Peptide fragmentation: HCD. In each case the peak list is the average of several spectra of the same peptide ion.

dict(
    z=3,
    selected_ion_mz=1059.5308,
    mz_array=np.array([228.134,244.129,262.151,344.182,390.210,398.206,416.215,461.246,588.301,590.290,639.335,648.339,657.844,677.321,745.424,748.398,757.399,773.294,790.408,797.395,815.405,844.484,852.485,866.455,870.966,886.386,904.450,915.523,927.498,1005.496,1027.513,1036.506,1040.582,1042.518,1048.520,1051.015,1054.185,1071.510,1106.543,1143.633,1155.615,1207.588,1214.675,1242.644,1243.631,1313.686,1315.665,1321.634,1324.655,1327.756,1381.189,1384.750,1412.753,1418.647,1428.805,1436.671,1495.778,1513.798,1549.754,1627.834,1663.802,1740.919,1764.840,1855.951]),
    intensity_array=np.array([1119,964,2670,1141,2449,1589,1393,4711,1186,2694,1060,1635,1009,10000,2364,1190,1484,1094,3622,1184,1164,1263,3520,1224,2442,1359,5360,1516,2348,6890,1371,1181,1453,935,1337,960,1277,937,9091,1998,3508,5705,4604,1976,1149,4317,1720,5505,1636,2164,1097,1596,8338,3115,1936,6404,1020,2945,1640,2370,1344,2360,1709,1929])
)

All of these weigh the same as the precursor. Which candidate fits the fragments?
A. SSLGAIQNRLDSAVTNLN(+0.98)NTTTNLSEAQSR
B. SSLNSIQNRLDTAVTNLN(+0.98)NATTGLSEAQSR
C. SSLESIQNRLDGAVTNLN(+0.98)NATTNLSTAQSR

It is A, SSLGAIQNRLDSAVTNLN(+0.98)NTTTNLSEAQSR. Matched b and y fragment ions: 30 for A, 6 for B and 4 for C.

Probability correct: 95%
Lower-ranked matches: SSLGAIQNRLDSAVTNLNN(+0.98)TTTNLSEAQSR (prob. 5%)
Assigned peaks, taking the likeliest candidate: 228.134 [int. NL] | 262.151 [y2] | 390.210 [y3] | 398.206 [b5-18] | 416.215 [b5] | 461.246 [y4] | 590.290 [y5] | 648.339 [b13-18^2+] | 677.321 [y6] | 748.398 [b15-18^2+] | 757.399 [b15^2+] | 790.408 [y7] | 870.966 [b17^2+] | 904.450 [y8] | 927.498 [b9] | 1005.496 [y9] | 1027.513 [b20-17^2+] | 1040.582 [b10] | 1106.543 [y10] | 1155.615 [b11] | 1207.588 [y11] | 1242.644 [b12] | 1243.631 [b12 isotope] | 1313.686 [b13] | 1321.634 [y12] | 1324.655 [y24^2+] | 1381.189 [y25^2+] | 1384.750 [a14] | 1412.753 [b14] | 1418.647 [y13-18] | 1436.671 [y13] | 1495.778 [b15-18] | 1513.798 [b15] | 1549.754 [y14] | 1627.834 [b16] | 1663.802 [y15] | 1740.919 [b17] | 1764.840 [y16] | 1855.951 [b18]